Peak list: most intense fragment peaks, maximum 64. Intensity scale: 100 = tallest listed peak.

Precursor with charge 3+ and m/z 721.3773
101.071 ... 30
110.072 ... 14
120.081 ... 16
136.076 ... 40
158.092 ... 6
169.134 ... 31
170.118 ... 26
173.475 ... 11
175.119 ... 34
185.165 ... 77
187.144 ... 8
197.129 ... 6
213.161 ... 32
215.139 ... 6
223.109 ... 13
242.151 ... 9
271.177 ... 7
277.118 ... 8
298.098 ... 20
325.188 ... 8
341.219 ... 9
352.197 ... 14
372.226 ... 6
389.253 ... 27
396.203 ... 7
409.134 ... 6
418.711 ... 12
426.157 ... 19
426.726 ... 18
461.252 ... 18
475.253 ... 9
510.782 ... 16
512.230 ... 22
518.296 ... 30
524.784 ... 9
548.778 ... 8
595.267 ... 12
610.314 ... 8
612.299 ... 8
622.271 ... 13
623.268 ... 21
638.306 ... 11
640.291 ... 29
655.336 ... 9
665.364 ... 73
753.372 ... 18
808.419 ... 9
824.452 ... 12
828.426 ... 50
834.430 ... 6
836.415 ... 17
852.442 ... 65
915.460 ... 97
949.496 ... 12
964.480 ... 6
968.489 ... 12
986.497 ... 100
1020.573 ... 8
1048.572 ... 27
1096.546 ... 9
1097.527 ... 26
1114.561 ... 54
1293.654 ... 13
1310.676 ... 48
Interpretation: VLQC[Carbamidomethyl]HK[hydroxyisobutyryl]PVQASYFETLR [very likely]
Elemental formula: C97H152N26O28S | Mass error: +5.1 ppm | Share of listed intensity explained: 84% | Bond coverage: 13 of 16 | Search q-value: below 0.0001 | Measured neutral mass: 2161.110 Da | Order not fixed by the main ion series: V1-L2, C4-H5, T15-L16
Ions assigned:
101.071: imm Q
110.072: imm H
120.081: imm F
136.076: imm Y
158.092: y1-NH3+
169.134: internal-PV-CO
175.119: y1+
185.165: a2+
187.144: internal-TL-CO
197.129: internal-PV
213.161: b2+
215.139: internal-TL
242.151: internal-LQ
271.177: y2-NH3+
277.118: internal-FE
298.098: internal-C[Carbamidomethyl]H
325.188: internal-PVQ
341.219: b3+
352.197: internal-HK[hydroxyisobutyryl]
372.226: y3-NH3+
389.253: y3+
426.157: internal-QC[Carbamidomethyl]H
426.726: b6++
475.253: b7++
512.230: internal-C[Carbamidomethyl]HK[hydroxyisobutyryl]
518.296: y4+
524.784: b8++
548.778: y9-H2O++
610.314: a5+
638.306: b5+
640.291: internal-QC[Carbamidomethyl]HK[hydroxyisobutyryl]
665.364: y5+
824.452: a6+
828.426: y6+
834.430: b6-H2O+
852.442: b6+
915.460: y7+
949.496: b7+
968.489: y8-H2O+
986.497: y8+
1020.573: a8+
1048.572: b8+
1096.546: y9-H2O+
1097.527: y9-NH3+
1114.561: y9+
1293.654: y11-NH3+
1310.676: y11+

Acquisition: Sampled organism(s): Mus musculus. Peptides were produced with trypsin as the protease. Note that the data were acquired on Q Exactive Plus with HCD fragmentation.